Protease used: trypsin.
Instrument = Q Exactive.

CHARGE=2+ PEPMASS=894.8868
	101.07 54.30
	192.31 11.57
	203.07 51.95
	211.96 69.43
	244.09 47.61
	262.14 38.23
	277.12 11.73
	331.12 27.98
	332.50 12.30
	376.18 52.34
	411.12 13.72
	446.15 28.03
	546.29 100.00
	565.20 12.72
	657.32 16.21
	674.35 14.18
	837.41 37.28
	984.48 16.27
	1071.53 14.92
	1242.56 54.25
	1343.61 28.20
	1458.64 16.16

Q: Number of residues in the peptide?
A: Its length is 16 residues.

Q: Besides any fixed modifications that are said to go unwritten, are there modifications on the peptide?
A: None to report.

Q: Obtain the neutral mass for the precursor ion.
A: A neutral mass of 1787.759 Da follows from (m/z − 1.00728) × 2.

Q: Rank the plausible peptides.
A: SDQDTGNSFYQGLNDK [99%]

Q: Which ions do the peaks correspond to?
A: 101.07 is imm. Q, 203.07 is b2, 244.09 is internal DQ, 262.14 is y2, 331.12 is b3, 376.18 is y3, 446.15 is b4, 546.29 is y5, 657.32 is y6-NH3, 674.35 is y6, 837.41 is y7, 984.48 is y8, 1071.53 is y9, 1242.56 is y11, 1343.61 is y12, 1458.64 is y13

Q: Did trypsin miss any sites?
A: Zero.